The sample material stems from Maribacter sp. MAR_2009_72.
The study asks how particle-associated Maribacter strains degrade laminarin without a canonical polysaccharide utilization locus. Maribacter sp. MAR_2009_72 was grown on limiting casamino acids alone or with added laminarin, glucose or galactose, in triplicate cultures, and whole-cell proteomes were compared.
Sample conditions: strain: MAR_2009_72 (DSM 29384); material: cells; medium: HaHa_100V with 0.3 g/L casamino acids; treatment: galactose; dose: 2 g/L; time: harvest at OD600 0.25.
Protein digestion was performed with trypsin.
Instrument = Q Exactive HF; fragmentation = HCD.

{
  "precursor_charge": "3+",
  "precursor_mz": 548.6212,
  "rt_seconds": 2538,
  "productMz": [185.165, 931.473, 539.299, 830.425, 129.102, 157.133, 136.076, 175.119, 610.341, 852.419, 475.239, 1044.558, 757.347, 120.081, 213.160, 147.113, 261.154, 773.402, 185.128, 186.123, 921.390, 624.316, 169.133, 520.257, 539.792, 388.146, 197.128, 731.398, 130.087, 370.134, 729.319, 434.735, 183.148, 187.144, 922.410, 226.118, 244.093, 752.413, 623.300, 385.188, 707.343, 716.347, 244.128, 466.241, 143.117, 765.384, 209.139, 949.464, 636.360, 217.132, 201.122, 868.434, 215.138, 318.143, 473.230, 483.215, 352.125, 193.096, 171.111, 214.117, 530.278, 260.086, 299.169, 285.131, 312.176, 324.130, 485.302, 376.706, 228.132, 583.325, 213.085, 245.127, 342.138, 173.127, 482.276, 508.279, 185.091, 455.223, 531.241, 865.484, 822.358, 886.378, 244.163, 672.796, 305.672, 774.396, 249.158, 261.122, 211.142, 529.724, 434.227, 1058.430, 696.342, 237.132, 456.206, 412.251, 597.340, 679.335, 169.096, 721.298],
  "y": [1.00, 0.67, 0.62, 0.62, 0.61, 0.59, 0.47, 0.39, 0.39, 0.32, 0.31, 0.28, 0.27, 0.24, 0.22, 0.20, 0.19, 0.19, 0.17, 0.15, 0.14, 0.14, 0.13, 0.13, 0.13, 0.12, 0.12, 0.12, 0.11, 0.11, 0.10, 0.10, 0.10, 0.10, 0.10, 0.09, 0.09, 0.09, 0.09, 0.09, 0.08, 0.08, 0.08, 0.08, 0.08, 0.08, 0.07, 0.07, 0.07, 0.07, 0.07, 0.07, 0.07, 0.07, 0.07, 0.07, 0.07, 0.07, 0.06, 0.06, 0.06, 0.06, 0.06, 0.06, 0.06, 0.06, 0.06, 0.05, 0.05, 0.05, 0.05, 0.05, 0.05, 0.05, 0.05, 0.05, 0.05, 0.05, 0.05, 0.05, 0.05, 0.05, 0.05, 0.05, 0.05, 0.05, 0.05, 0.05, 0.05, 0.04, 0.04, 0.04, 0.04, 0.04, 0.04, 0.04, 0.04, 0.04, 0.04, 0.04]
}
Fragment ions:
| m/z | ion |
|---|---|
| 136.08 | immonium Y |
| 175.12 | y1 |
| 185.17 | a2 |
| 213.16 | b2 |
| 228.13 | int(GGL) |
| 244.09 | int(DGA) |
| 260.09 | int(GSD) |
| 299.17 | int(AGGL) |
| 305.67 | y6^2 |
| 312.18 | y2 |
| 466.24 | y9^2 |
| 482.28 | y4 |
| 539.30 | y5 |
| 610.34 | y6 |
| 679.34 | y14-17^2 |
| 707.34 | y15-18^2 |
| 716.35 | y15^2 |
| 773.40 | y7 |
| 830.43 | y8 |
| 931.47 | y9 |
| 1044.56 | y10 |
Top candidate: VIGSDGALTGYAGGLHR [high, 99%]
Modified residues: none; Precursor mass error: -0.6 ppm; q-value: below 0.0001; Observed mass: 1642.842 Da; Order not shown by the fragments: V1-I2, G3-A7, G14-L15